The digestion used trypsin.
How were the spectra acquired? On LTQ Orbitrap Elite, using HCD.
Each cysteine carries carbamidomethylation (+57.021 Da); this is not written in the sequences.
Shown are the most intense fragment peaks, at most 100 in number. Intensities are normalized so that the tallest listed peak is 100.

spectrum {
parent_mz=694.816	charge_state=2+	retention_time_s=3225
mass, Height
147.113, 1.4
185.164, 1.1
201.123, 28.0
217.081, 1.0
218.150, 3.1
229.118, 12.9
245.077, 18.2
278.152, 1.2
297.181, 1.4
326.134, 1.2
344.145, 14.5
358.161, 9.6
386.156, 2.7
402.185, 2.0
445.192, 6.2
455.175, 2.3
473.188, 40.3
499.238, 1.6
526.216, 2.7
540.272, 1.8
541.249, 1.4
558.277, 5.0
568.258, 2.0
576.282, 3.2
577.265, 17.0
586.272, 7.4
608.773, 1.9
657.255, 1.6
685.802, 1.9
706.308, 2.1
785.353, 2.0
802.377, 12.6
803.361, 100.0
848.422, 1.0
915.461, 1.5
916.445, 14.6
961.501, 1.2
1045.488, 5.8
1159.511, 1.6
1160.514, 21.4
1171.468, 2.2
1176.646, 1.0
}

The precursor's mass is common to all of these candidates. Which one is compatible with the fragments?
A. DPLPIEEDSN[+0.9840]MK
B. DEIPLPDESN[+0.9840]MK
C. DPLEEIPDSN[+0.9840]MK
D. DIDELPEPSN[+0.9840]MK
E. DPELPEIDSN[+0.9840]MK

Answer D: DIDELPEPSN[+0.9840]MK.

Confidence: 85%
Labelled peaks:
y7 803.36
b4 473.19
a2 201.12
y10 1160.51
internal DE 245.08
y5 577.27
y8 916.45
b3 344.15
b2 229.12
internal IDE 358.16
b5 586.27
a4 445.19
y9 1045.49
a5 558.28
internal PEPSN[+0.9840] 526.22
b4-H2O 455.18
y6 706.31
y7^2 402.19
b5-H2O 568.26
y7-H2O 785.35
internal PEPSN[+0.9840]M 657.26
y1 147.11
y2 278.15
b3-H2O 326.13
internal DE-CO 217.08